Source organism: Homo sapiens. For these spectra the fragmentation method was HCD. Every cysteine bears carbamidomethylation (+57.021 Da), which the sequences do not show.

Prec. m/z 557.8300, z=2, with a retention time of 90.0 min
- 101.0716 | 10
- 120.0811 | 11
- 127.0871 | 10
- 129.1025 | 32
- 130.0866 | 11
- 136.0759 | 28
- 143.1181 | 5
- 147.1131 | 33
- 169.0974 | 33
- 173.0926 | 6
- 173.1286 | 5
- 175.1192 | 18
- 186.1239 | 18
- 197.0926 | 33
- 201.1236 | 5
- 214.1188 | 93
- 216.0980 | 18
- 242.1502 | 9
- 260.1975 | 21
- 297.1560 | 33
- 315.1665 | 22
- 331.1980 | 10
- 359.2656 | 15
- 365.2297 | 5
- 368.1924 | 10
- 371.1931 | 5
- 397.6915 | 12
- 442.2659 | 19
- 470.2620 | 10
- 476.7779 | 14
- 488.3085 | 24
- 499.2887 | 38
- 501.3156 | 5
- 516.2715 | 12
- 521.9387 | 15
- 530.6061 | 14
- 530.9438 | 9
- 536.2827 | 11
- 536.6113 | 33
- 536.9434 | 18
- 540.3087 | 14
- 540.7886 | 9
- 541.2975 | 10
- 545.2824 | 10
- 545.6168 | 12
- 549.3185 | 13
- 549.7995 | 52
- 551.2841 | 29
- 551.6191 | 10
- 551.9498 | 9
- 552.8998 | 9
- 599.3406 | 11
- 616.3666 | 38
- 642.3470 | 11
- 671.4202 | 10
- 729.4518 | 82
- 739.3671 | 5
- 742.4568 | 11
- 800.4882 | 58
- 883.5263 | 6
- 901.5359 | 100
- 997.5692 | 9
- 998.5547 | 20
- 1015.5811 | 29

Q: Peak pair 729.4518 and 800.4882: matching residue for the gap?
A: The spacing of 71.0364 matches alanine (A), whose residue mass is 71.0371.

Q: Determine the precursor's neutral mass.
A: Applying (m/z − 1.00728) × 2 yields 1113.645 Da.

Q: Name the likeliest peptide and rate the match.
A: VNTALQEVLK (0.99)

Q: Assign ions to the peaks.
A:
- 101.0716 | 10 Q immonium
- 120.0811 | 11 ?
- 127.0871 | 10 ?
- 129.1025 | 32 y(1)-H2O
- 130.0866 | 11 y(1)-NH3
- 136.0759 | 28 ?
- 143.1181 | 5 ?
- 147.1131 | 33 y(1)
- 169.0974 | 33 ?
- 173.0926 | 6 int TA
- 173.1286 | 5 ?
- 175.1192 | 18 ?
- 186.1239 | 18 a(2)
- 197.0926 | 33 b(2)-NH3
- 201.1236 | 5 ?
- 214.1188 | 93 b(2)
- 216.0980 | 18 int NT
- 242.1502 | 9 int LQ
- 260.1975 | 21 y(2)
- 297.1560 | 33 b(3)-H2O
- 315.1665 | 22 b(3)
- 331.1980 | 10 ?
- 359.2656 | 15 y(3)
- 365.2297 | 5 y(6)++
- 368.1924 | 10 b(4)-H2O
- 371.1931 | 5 int LQE
- 397.6915 | 12 ?
- 442.2659 | 19 y(8)-H2O++
- 470.2620 | 10 int LQEV
- 476.7779 | 14 ?
- 488.3085 | 24 y(4)
- 499.2887 | 38 b(5)
- 501.3156 | 5 ?
- 516.2715 | 12 ?
- 521.9387 | 15 ?
- 530.6061 | 14 ?
- 530.9438 | 9 ?
- 536.2827 | 11 ?
- 536.6113 | 33 ?
- 536.9434 | 18 ?
- 540.3087 | 14 ?
- 540.7886 | 9 ?
- 541.2975 | 10 ?
- 545.2824 | 10 ?
- 545.6168 | 12 ?
- 549.3185 | 13 prec-NH3++
- 549.7995 | 52 ?
- 551.2841 | 29 ?
- 551.6191 | 10 ?
- 551.9498 | 9 ?
- 552.8998 | 9 ?
- 599.3406 | 11 y(5)-NH3
- 616.3666 | 38 y(5)
- 642.3470 | 11 ?
- 671.4202 | 10 ?
- 729.4518 | 82 y(6)
- 739.3671 | 5 b(7)-NH3
- 742.4568 | 11 ?
- 800.4882 | 58 y(7)
- 883.5263 | 6 y(8)-H2O
- 901.5359 | 100 y(8)
- 997.5692 | 9 y(9)-H2O
- 998.5547 | 20 y(9)-NH3
- 1015.5811 | 29 y(9)